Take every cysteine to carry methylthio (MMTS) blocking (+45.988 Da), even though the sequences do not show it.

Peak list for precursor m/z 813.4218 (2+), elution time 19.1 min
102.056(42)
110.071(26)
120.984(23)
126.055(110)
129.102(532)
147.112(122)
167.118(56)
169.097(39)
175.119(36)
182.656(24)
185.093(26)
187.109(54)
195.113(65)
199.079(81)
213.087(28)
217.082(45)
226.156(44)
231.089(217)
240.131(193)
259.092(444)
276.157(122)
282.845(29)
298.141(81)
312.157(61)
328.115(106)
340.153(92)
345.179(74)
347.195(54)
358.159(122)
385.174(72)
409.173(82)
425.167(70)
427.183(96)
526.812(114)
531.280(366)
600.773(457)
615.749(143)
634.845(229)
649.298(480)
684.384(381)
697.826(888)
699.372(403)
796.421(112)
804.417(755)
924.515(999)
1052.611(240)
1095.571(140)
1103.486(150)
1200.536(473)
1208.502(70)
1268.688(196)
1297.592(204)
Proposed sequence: EEVSEKPKPAPSAEK, 0.99
Modifications: none; Calculated mass: 1624.8308 Da; Intensity explained: 58%; Bonds covered: 9 of 14; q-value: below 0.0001; Protein match: Pleckstrin homology domain containing O2 (PLEKHO2, A0A8V0ZAA0); Species: Gallus gallus; Observed mass: 1624.829 Da
Fragment matches:
102.056(42) (a1)
110.071(26) (none)
120.984(23) (none)
126.055(110) (none)
129.102(532) (y1-H2O)
147.112(122) (y1)
167.118(56) (none)
169.097(39) (int. PA)
175.119(36) (none)
182.656(24) (none)
185.093(26) (int. PS)
187.109(54) (int. VS)
195.113(65) (none)
199.079(81) (none)
213.087(28) (none)
217.082(45) (int. SE)
226.156(44) (int. KP)
231.089(217) (none)
240.131(193) (none)
259.092(444) (b2)
276.157(122) (y2)
282.845(29) (none)
298.141(81) (none)
312.157(61) (none)
328.115(106) (none)
340.153(92) (b3-H2O)
345.179(74) (int. SEK)
347.195(54) (y3)
358.159(122) (b3)
385.174(72) (int. PSAE)
409.173(82) (none)
425.167(70) (none)
427.183(96) (b4-H2O)
526.812(114) (y10++)
531.280(366) (y5)
600.773(457) (none)
615.749(143) (none)
634.845(229) (y12++)
649.298(480) (none)
684.384(381) (y13++)
697.826(888) (none)
699.372(403) (y7)
796.421(112) (none)
804.417(755) (p-H2O++)
924.515(999) (y9)
1052.611(240) (y10)
1095.571(140) (b10)
1103.486(150) (none)
1200.536(473) (none)
1208.502(70) (none)
1268.688(196) (y12)
1297.592(204) (none)

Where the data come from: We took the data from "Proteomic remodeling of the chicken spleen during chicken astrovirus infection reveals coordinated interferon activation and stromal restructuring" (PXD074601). The sample was sourced from Gallus gallus. The study asks how chicken astrovirus infection, linked to white chick syndrome, changes the spleen proteome. Twenty-one-day-old specific-pathogen-free White Leghorn chickens were orally infected with the virus or given PBS, and spleens taken 4 days later were compared by label-free quantitative proteomics and integrated with earlier RNA-seq data. Recorded for this sample: strain: specific-pathogen-free White Leghorn; material: spleen; time: 4 days post-infection. The digest was prepared with trypsin. MS/MS acquired on Q Exactive.